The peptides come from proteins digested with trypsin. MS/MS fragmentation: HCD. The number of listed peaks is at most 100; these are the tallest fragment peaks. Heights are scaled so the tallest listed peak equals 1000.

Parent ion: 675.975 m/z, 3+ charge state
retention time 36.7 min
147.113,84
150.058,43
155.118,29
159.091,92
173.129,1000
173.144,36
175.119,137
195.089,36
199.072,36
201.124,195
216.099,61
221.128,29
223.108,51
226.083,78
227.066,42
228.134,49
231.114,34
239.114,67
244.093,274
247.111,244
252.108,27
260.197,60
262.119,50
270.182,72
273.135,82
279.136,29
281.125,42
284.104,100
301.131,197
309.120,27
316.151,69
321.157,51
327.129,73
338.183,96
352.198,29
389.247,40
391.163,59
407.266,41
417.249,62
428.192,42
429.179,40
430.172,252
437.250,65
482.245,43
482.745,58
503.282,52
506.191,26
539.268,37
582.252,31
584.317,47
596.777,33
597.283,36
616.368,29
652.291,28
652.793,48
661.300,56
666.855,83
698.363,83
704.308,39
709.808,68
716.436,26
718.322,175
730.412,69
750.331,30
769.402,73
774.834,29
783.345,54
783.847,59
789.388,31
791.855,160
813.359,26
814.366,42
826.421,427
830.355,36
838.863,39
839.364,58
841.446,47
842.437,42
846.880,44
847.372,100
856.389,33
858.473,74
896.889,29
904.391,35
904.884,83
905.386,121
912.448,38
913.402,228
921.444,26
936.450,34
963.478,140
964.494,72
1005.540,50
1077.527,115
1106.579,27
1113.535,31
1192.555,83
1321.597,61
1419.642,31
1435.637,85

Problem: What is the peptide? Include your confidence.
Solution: TVDQFNEDNHGANFVYR
Match confidence: 0.99

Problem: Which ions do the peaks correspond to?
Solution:
173.129,a2
826.421,y7
244.093,int. DQ
913.402,y15²⁺
201.124,b2
718.322,y12²⁺
791.855,y13²⁺
963.478,y8
175.119,y1
905.386,y15-NH3²⁺ iso1
1077.527,y9
847.372,y14-NH3²⁺
338.183,y2
1435.637,y12
1192.555,y10
698.363,y5
904.884,y15-NH3²⁺
769.402,y6
316.151,b3
709.808,y12-NH3²⁺
437.250,y3
1321.597,y11
216.099,int. DQ-CO
783.847,y13-NH3²⁺ iso1
391.163,int. DQF
661.300,y11²⁺
783.345,y13-NH3²⁺
321.157,y2-NH3
262.119,int. FN
652.793,y11-NH3²⁺
584.317,y4
846.880,y14-H2O²⁺
482.245,y8²⁺
539.268,y9²⁺
597.283,y10²⁺ iso1
195.089,int. HG
904.391,y15-H2O²⁺
596.777,y10²⁺
652.291,y11-H2O²⁺
252.108,int. NH
506.191,int. FNED

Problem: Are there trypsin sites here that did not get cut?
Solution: Count: 0.